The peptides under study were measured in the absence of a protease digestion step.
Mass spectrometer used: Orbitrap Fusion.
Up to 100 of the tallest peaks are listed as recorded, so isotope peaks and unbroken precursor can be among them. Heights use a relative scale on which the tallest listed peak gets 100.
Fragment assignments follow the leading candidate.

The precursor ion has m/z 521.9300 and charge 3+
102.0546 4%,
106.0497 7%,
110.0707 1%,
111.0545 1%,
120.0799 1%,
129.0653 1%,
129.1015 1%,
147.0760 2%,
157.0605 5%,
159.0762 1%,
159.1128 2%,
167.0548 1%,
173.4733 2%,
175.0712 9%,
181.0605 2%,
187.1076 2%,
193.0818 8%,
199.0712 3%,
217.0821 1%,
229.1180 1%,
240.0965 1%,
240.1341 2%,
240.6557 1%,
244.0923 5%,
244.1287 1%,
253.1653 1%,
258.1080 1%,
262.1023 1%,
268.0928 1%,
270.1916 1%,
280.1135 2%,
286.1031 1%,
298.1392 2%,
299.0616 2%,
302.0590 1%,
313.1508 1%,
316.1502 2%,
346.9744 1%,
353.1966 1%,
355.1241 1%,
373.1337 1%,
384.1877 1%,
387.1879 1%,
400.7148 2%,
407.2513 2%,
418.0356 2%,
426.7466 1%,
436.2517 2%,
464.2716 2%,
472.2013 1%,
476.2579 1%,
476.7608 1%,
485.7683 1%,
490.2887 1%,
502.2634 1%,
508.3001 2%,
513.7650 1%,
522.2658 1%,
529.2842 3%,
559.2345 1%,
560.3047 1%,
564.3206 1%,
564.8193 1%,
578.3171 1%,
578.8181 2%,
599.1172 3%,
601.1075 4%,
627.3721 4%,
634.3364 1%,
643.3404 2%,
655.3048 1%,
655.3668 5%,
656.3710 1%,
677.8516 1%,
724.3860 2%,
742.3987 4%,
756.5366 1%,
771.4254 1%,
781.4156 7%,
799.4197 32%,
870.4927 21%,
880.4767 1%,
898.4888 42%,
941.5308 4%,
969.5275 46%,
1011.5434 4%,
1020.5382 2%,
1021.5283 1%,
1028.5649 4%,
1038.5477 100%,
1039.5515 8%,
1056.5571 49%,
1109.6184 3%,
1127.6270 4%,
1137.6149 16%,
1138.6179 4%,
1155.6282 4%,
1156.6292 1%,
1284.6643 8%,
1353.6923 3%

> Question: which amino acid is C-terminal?
S, serine.

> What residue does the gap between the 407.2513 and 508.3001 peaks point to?
Between the peaks lies a gap of 101.0488, matching threonine (T), for which the residue mass is 101.0477.

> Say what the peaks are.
{"106.0497": "y1 +S", "193.0818": "y2 +S", "280.1135": "y3 +S", "270.1916": "b2 +LR", "407.2513": "b3 +H", "508.3001": "b4 +T", "655.3668": "b5 +F", "742.3987": "b6 +S", "799.4197": "b7 +G", "898.4888": "b8 +V", "969.5275": "b9 +A", "1056.5571": "b10 +S", "1155.6282": "b11 +V", "578.3171": "b11++", "1284.6643": "b12 +E", "175.0712": "y2-H2O", "262.1023": "y3-H2O", "253.1653": "b2-NH3", "490.2887": "b4-H2O", "724.3860": "b6-H2O", "781.4156": "b7-H2O", "880.4767": "b8-H2O", "476.2579": "b9-H2O++", "1038.5477": "b10-H2O", "1137.6149": "b11-H2O", "1353.6923": "b13-H2O", "627.3721": "a5", "771.4254": "a7", "870.4927": "a8", "941.5308": "a9", "1028.5649": "a10", "1127.6270": "a11", "159.0762": "int(AS)", "159.1128": "int(SV-CO)", "187.1076": "int(SV)", "199.0712": "int(ES-H2O)", "217.0821": "int(ES)", "229.1180": "int(VE)", "244.1287": "int(SGV)", "298.1392": "int(SVE-H2O)", "316.1502": "int(SVE)", "387.1879": "int(ASVE)", "102.0546": "imm. E", "110.0707": "imm. H", "120.0799": "imm. F", "656.3710": "b5 isotope", "1039.5515": "b10-H2O isotope", "1138.6179": "b11-H2O isotope", "1156.6292": "b11 isotope"}

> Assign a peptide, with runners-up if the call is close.
LRHTFSGVASVESSS, 99%